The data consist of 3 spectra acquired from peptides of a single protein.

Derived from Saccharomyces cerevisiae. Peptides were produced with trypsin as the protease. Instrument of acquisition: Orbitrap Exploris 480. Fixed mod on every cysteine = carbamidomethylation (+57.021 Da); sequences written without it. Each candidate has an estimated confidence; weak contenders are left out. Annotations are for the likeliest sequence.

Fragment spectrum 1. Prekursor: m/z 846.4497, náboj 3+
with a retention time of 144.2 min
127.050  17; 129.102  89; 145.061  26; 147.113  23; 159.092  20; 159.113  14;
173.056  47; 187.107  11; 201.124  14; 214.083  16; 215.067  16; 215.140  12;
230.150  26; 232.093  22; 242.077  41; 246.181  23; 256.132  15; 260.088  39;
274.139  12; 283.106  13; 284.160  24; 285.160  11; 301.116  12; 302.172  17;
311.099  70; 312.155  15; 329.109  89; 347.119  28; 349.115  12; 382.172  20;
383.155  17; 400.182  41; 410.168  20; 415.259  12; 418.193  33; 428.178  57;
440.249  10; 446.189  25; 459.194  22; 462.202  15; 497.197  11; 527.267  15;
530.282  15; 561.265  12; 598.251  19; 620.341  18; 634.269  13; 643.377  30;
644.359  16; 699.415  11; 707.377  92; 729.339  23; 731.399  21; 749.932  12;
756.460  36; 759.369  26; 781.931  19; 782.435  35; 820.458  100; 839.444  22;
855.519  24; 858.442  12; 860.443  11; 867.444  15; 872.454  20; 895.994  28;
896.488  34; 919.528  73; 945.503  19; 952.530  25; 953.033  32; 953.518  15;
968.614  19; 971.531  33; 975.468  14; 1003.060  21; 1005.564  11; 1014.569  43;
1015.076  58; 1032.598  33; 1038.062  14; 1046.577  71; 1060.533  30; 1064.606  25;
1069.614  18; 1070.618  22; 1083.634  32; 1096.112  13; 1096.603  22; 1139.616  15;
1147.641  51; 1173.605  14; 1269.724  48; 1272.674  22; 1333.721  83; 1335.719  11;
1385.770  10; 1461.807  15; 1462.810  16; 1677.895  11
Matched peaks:
* 129.102 = y1-H2O+
* 145.061 = a2+
* 147.113 = y1+
* 159.092 = immonium W
* 159.113 = int SV-CO
* 173.056 = b2+
* 187.107 = int SV
* 201.124 = int LS
* 215.140 = int TI
* 230.150 = int TK
* 232.093 = a3+
* 242.077 = b3-H2O+
* 246.181 = y2+
* 256.132 = int SSV-H2O
* 260.088 = b3+
* 274.139 = int SSV
* 284.160 = int STI-H2O
* 302.172 = int STI
* 329.109 = b4-H2O+
* 347.119 = b4+
* 349.115 = int SNM[Oxidation]
* 415.259 = int STIL
* 418.193 = a5+
* 428.178 = b5-H2O+
* 446.189 = b5+
* 462.202 = int LSNM[Oxidation]
* 620.341 = y5+
* 634.269 = b7+
* 643.377 = y6-CH4SO+
* 699.415 = y12-CH4SO++
* 707.377 = y6+
* 729.339 = b8-H2O+
* 731.399 = y12++
* 749.932 = y13-CH4SO++
* 756.460 = y7-CH4SO+
* 781.931 = y13++
* 782.435 = y13++ 13C
* 820.458 = y7+
* 839.444 = y14++
* 860.443 = b9+
* 895.994 = y15++
* 896.488 = y15++ 13C
* 919.528 = y8+
* 952.530 = y16++
* 953.033 = y16++ 13C
* 968.614 = y9-CH4SO+
* 975.468 = b10+
* 1003.060 = y17++
* 1014.569 = y18-CH4SO++
* 1015.076 = y18-CH4SO++ 13C
* 1032.598 = y9+
* 1038.062 = y18-NH3++
* 1046.577 = y18++
* 1096.112 = y19++
* 1139.616 = y20++
* 1147.641 = y10+
* 1269.724 = y11-CH4SO+
* 1333.721 = y11+
* 1461.807 = y12+
* 1462.810 = y12+ 13C
* 1677.895 = y14+
Proposed peptide: N[Deamidated]GSSVSTILDTKWDIVLSNM[Oxidation]LVK
Conf.: fairly high
Lower-ranked matches: none found

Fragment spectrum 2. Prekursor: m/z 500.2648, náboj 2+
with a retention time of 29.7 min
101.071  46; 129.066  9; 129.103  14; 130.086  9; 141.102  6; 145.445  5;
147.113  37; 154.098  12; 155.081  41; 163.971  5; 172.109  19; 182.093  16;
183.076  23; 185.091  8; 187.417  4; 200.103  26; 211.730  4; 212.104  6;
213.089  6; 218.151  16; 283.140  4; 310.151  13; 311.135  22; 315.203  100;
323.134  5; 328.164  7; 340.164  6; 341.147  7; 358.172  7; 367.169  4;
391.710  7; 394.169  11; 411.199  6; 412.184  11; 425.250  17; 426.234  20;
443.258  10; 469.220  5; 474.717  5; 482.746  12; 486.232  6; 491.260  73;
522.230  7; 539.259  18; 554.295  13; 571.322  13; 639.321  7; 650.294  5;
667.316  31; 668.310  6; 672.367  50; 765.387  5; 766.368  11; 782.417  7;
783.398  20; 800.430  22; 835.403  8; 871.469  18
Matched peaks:
* 101.071 = a1+
* 129.103 = y1-H2O+
* 130.086 = y1-NH3+
* 147.113 = y1+
* 172.109 = a2+
* 182.093 = b2-H2O+
* 183.076 = b2-NH3+
* 200.103 = b2+
* 218.151 = y2+
* 310.151 = b3-H2O+
* 311.135 = b3-NH3+
* 315.203 = y3+
* 328.164 = b3+
* 340.164 = int QTQ-H2O
* 358.172 = int QTQ
* 391.710 = y7-H2O++
* 411.199 = b4-H2O+
* 412.184 = b4-NH3+
* 425.250 = y4-H2O+
* 426.234 = y4-NH3+
* 443.258 = y4+
* 486.232 = int QTQQ
* 491.260 = parent-H2O++
* 539.259 = b5-H2O+
* 554.295 = y5-NH3+
* 571.322 = y5+
* 667.316 = b6-H2O+
* 668.310 = b6-NH3+
* 672.367 = y6+
* 782.417 = y7-H2O+
* 783.398 = y7-NH3+
* 800.430 = y7+
* 835.403 = b8-H2O+
* 871.469 = y8+
Proposed peptide: QAQTQQPAK
Conf.: high
Lower-ranked matches: none found

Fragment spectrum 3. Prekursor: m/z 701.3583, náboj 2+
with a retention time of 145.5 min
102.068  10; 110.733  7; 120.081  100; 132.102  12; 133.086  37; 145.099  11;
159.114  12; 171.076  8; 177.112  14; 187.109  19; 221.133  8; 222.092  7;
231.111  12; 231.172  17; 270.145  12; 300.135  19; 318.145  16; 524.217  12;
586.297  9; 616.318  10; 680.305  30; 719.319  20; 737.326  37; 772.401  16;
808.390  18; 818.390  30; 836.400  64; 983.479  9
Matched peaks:
* 120.081 = immonium F
* 132.102 = y1+
* 145.099 = a2+
* 159.114 = int SV-CO
* 187.109 = int SV
* 231.172 = y2+
* 524.217 = b5+
* 680.305 = b7+
* 719.319 = b8-H2O+
* 737.326 = b8+
* 772.401 = b9-CH4SO+
* 818.390 = b9-H2O+
* 836.400 = b9+
* 983.479 = b10+
Proposed peptide: TAM[Oxidation]GFGVGVFTSVL
Conf.: high
Lower-ranked matches: none found

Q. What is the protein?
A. MICOS complex subunit MIC10 (MIC10, Q96VH5).

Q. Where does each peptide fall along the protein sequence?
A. QAQTQQPAK (4-12), NGSSVSTILDTKWDIVLSNMLVK (22-44), TAMGFGVGVFTSVL (45-58).

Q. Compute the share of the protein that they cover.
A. covered=46; length=97 residues; coverage=47%